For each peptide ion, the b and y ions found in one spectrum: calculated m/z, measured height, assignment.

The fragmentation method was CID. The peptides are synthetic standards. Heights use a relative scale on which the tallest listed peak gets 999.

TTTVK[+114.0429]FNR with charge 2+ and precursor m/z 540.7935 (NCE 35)
439.746: 999 = y6²⁺, 678.368: 749 = y4, 436.230: 509 = y3
878.484: 500 = y6, 777.437: 280 = y5, 645.357: 220 = b5
289.162: 140 = y2, 203.103: 120 = b2, 490.270: 120 = y7²⁺
792.425: 90 = b6, 175.119: 80 = y1, 339.688: 80 = y4²⁺
389.222: 80 = y5²⁺, 906.468: 70 = b7, 403.219: 50 = b4
304.150: 30 = b3

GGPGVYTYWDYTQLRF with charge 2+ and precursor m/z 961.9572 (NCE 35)
904.936: 999 = y14²⁺, 1555.722: 929 = y11, 1128.547: 879 = y8
879.418: 689 = b15²⁺, 1392.658: 659 = y10, 1291.611: 519 = y9
942.468: 490 = y7, 827.441: 440 = y6, 933.446: 380 = y15²⁺
664.378: 350 = y5, 368.193: 210 = b5, 795.367: 210 = b8
1096.473: 190 = b10, 531.256: 180 = b6, 1259.537: 170 = b11
563.330: 150 = y4, 435.271: 130 = y3, 778.364: 120 = y11²⁺
322.187: 100 = y2, 981.446: 100 = b9, 1488.643: 90 = b13
1601.727: 90 = b14, 632.304: 80 = b7, 856.409: 70 = y13²⁺
1360.584: 70 = b12, 646.309: 50 = y9²⁺, 696.833: 40 = y10²⁺
1654.790: 30 = y12, 1711.812: 20 = y13, 564.777: 10 = y8²⁺

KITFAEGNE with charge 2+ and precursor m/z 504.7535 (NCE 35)
690.382: 999 = b6, 561.340: 799 = b5, 490.302: 669 = b4
431.227: 589 = b8²⁺, 448.167: 579 = y4, 861.446: 569 = b8
319.125: 470 = y3, 343.234: 470 = b3, 666.273: 470 = y6
519.205: 330 = y5, 767.321: 280 = y7, 242.186: 250 = b2
747.404: 240 = b7, 148.060: 190 = y1, 262.103: 100 = y2
374.205: 70 = b7²⁺, 245.655: 50 = b4²⁺, 345.695: 30 = b6²⁺
281.173: 20 = b5²⁺, 880.405: 20 = y8

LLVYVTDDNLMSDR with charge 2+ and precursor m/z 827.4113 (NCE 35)
1066.447: 999 = y9, 1165.515: 380 = y10, 965.399: 360 = y8
1328.579: 330 = y11, 714.327: 270 = y12²⁺, 508.218: 240 = y4
588.376: 210 = b5, 377.178: 180 = y3, 850.372: 170 = y7
804.450: 160 = b7, 489.307: 150 = b4, 735.345: 150 = y6
326.244: 130 = b3, 1146.604: 120 = b10, 689.423: 100 = b6
1277.645: 100 = b11, 664.793: 90 = y11²⁺, 621.302: 80 = y5
770.869: 60 = y13²⁺, 919.477: 60 = b8, 1427.647: 60 = y12
425.690: 40 = y7²⁺, 1033.520: 40 = b9, 290.146: 30 = y2
583.261: 30 = y10²⁺, 533.727: 20 = y9²⁺, 1364.677: 20 = b12
1479.704: 20 = b13

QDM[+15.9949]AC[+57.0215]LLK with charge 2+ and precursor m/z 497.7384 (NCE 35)
462.165: 999 = b4, 433.709: 919 = y7²⁺, 848.364: 829 = b7
751.384: 460 = y6, 866.411: 330 = y7, 376.196: 230 = y6²⁺
244.093: 200 = b2, 147.113: 180 = y1, 260.197: 70 = y2
373.281: 70 = y3, 391.128: 70 = b3, 622.196: 70 = b5
604.349: 60 = y5, 735.280: 60 = b6, 533.312: 40 = y4
302.678: 30 = y5²⁺, 267.159: 20 = y4²⁺

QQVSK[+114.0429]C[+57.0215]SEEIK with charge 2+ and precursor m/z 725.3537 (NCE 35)
765.345: 999 = y6, 547.761: 779 = y8²⁺, 1094.515: 669 = y8
597.295: 420 = y9²⁺, 1193.583: 410 = y9, 605.314: 350 = y5
1007.483: 330 = y7, 260.197: 260 = y2, 389.239: 190 = y3
652.301: 150 = b10²⁺, 1190.511: 150 = b9, 518.282: 140 = y4
1303.595: 130 = b10, 685.363: 100 = b5, 661.324: 90 = y10²⁺
257.124: 70 = b2, 356.193: 60 = b3, 1061.468: 60 = b8
845.393: 40 = b6, 504.245: 30 = y7²⁺, 443.225: 20 = b4
595.759: 20 = b9²⁺

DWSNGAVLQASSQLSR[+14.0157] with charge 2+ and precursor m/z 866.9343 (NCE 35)
1003.553: 999 = y9, 762.410: 599 = y7, 890.469: 460 = y8
1102.621: 430 = y10, 691.373: 410 = y6, 716.381: 410 = y14²⁺
843.400: 310 = b8, 730.315: 230 = b7, 604.341: 210 = y5
1042.495: 170 = b10, 971.458: 160 = b9, 1230.680: 130 = y12
631.247: 120 = b6, 809.421: 120 = y15²⁺, 1544.734: 120 = b15
276.167: 110 = y2, 1129.527: 110 = b11, 1344.723: 110 = y13
1457.702: 100 = b14, 389.251: 90 = y3, 1173.659: 90 = y11
615.844: 80 = y12²⁺, 502.280: 60 = y9²⁺, 503.188: 60 = b4
517.309: 50 = y4, 560.210: 50 = b5, 587.333: 50 = y11²⁺
672.865: 40 = y13²⁺, 302.114: 30 = b2, 445.738: 30 = y8²⁺
1216.559: 30 = b12, 1431.755: 30 = y14, 551.814: 20 = y10²⁺

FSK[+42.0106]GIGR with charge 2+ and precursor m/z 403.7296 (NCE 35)
572.352: 999 = y5, 286.679: 539 = y5²⁺, 232.140: 500 = y2
659.383: 350 = y6, 235.108: 320 = b2, 330.195: 290 = y6²⁺
345.224: 120 = y3, 175.119: 110 = y1, 462.235: 100 = b4
575.319: 80 = b5, 288.163: 10 = b5²⁺, 632.340: 10 = b6

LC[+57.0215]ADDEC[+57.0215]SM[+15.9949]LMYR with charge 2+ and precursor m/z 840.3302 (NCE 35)
1406.538: 999 = y11, 976.405: 839 = y7, 783.788: 589 = y12²⁺
1105.448: 589 = y8, 816.374: 559 = y6, 582.307: 509 = y4
469.223: 500 = y3, 1335.501: 460 = y10, 1220.474: 430 = y9
338.182: 420 = y2, 1342.478: 310 = b11, 729.342: 250 = y5
1211.438: 250 = b10, 575.213: 230 = b5, 1505.542: 230 = b12
274.122: 220 = b2, 704.256: 200 = b6, 460.186: 190 = b4
1098.354: 170 = b9, 864.286: 140 = b7, 345.159: 90 = b3
668.254: 90 = y10²⁺, 703.773: 80 = y11²⁺, 951.318: 50 = b8
553.227: 20 = y8²⁺, 610.741: 20 = y9²⁺

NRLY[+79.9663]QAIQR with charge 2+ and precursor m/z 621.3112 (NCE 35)
564.290: 999 = y8²⁺, 971.471: 789 = y7, 939.445: 769 = b7
1067.503: 579 = b8, 303.178: 440 = y2, 858.387: 420 = y6
826.361: 350 = b6, 487.299: 290 = y4, 271.151: 240 = b2
416.262: 230 = y3, 755.324: 180 = b5, 615.357: 130 = y5
384.235: 90 = b3, 627.265: 60 = b4, 413.684: 50 = b6²⁺
175.119: 40 = y1, 470.226: 40 = b7²⁺, 486.239: 30 = y7²⁺
534.255: 30 = b8²⁺, 378.165: 10 = b5²⁺

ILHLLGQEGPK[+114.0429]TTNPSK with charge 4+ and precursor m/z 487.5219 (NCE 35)
522.278: 999 = y9²⁺, 611.999: 599 = y16³⁺, 331.198: 559 = y3
586.799: 549 = y10²⁺, 445.241: 500 = y4, 647.336: 390 = y6
467.933: 350 = b12³⁺, 434.251: 320 = b11³⁺, 453.228: 300 = y12³⁺
452.766: 290 = b8²⁺, 679.339: 280 = y12²⁺, 388.245: 250 = b7²⁺
546.288: 250 = y5, 574.304: 250 = y15³⁺, 650.828: 220 = y11²⁺
590.402: 180 = b5, 493.767: 170 = y8²⁺, 477.318: 150 = b4
701.396: 140 = b12²⁺, 481.277: 110 = b9²⁺, 364.234: 100 = b3
571.981: 100 = b15³⁺, 775.482: 100 = b7, 539.630: 90 = b14³⁺
501.616: 80 = b13³⁺, 808.941: 80 = b14²⁺, 324.216: 70 = b6²⁺
528.618: 70 = y14³⁺, 529.803: 70 = b10²⁺, 751.920: 70 = b13²⁺
227.175: 60 = b2, 295.705: 60 = b5²⁺, 904.525: 50 = b8
234.145: 40 = y2, 348.521: 40 = y9³⁺, 147.113: 30 = y1
166.102: 30 = y3²⁺, 273.648: 30 = y5²⁺, 600.992: 30 = b16³⁺
792.423: 30 = y14²⁺, 223.124: 20 = y4²⁺, 490.923: 20 = y13³⁺
735.881: 20 = y13²⁺, 961.547: 20 = b9